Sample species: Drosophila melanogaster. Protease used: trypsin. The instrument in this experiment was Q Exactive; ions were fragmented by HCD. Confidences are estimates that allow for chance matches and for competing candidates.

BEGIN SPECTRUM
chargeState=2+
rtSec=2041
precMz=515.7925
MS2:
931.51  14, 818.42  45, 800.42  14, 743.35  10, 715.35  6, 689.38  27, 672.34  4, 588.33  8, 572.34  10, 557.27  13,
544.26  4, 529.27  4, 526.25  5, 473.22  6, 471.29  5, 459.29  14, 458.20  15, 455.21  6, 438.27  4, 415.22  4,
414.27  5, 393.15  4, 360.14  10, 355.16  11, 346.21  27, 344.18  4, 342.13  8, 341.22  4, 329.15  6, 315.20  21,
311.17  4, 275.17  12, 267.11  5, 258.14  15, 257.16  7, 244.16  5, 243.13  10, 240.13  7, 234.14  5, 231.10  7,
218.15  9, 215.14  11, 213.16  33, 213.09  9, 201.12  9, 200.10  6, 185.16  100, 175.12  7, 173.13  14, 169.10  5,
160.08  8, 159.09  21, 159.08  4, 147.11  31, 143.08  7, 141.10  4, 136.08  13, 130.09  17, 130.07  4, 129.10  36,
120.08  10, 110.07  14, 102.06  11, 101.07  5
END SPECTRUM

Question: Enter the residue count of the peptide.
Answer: 9 residues long.

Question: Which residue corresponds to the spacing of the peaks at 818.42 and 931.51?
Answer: That is a gap of 113.09, so it matches leucine or isoleucine (L/I) (residue mass 113.08).

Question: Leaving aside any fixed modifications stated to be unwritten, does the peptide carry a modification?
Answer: No, none to report.

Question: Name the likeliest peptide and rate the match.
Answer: VLETEIAQK
Conf.: firm

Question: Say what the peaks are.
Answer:
101.07	immonium Q
102.06	immonium E
129.10	y1-H2O
130.09	y1-NH3
147.11	y1
185.16	a2
200.10	internal-AQ
213.09	internal-ET-H2O
213.16	b2
215.14	internal-LE-CO
231.10	internal-ET
243.13	internal-LE
257.16	y2-H2O
258.14	y2-NH3
275.17	y2
342.13	internal-ETE-H2O
344.18	internal-LET
346.21	y3
360.14	internal-ETE
415.22	internal-TEIA
459.29	y4
473.22	internal-LETE
588.33	y5
689.38	y6
800.42	y7-H2O
818.42	y7
931.51	y8

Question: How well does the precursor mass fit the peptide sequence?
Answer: Theory gives m/z 515.7926; the error is then -0.2 ppm.

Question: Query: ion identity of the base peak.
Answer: That's a2 at m/z 185.16, in other words the first 2 residues (VL), charge 1+, minus CO.